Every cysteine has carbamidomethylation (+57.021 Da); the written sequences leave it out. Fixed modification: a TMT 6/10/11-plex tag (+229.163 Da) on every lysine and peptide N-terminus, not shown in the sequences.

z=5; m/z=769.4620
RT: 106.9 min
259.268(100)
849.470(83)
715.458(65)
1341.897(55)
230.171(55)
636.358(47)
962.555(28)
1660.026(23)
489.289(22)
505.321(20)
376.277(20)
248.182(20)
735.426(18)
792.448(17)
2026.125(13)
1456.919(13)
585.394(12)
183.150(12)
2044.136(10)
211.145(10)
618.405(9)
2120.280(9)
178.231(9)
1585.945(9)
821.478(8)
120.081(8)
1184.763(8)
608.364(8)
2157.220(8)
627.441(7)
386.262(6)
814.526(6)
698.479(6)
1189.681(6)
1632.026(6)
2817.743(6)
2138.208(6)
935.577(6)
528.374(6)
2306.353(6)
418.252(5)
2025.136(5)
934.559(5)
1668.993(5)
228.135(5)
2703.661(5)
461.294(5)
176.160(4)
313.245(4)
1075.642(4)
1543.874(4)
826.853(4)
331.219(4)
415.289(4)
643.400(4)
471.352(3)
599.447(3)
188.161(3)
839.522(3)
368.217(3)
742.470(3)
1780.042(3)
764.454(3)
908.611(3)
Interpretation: TSAFVGGLLNIKPLLQM[Oxidation]EDGKLVPLEK
Conf.: almost certain
Close rivals: none in contention
Chemical formula: C165[13C]16H304N36[15N]4O47S
Monoisotopic mass: 3842.2766 Da
Explained intensity: 72%
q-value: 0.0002
From protein: DegV domain-containing protein YitS (yitS, P70945)
Protein positions: 178-204
Protein's organism: Bacillus subtilis
Residues whose order the peaks leave open: I11-K12, P13-L14, L15-E18, G20-L22
Annotated peaks:
y1	376.277
y2	505.321
y3	618.405
y4	715.458
y5	814.526
y8	1341.897
y9	1456.919
b1	331.219
b2	418.252
b3	489.289
b4	636.358
b5	735.426
b6	792.448
b7	849.470
b8	962.555
b9	1075.642
b10	1189.681
b12	1660.026
b14^2+	935.577
y15-CH4SO	2120.280
y19-CH4SO	2817.743
y24-H2O^2+	1668.993
a3	461.294
a4	608.364
a6	764.454
a7	821.478
a8	934.559
a12	1632.026
internal-PL-CO	183.150
internal-PL	211.145
internal-LN	228.135
internal-GK	415.289
internal-IK	471.352
internal-GKL	528.374
internal-NIK	585.394
internal-GKLV	627.441
internal-DGKL	643.400
internal-LNIK	698.479
imm. F	120.081
cleaved tag	230.171

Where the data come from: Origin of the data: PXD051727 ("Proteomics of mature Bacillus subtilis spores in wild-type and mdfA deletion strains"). Sample source (organism): Bacillus subtilis PY79. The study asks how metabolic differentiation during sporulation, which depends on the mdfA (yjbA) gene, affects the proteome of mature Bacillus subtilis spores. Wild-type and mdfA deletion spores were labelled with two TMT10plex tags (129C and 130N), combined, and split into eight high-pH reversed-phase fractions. The sample: strain: PY79; material: mature spores; extract: high pH reversed-phase peptide fraction; fraction: 8. The digest was prepared with trypsin. Instrument: Orbitrap Fusion.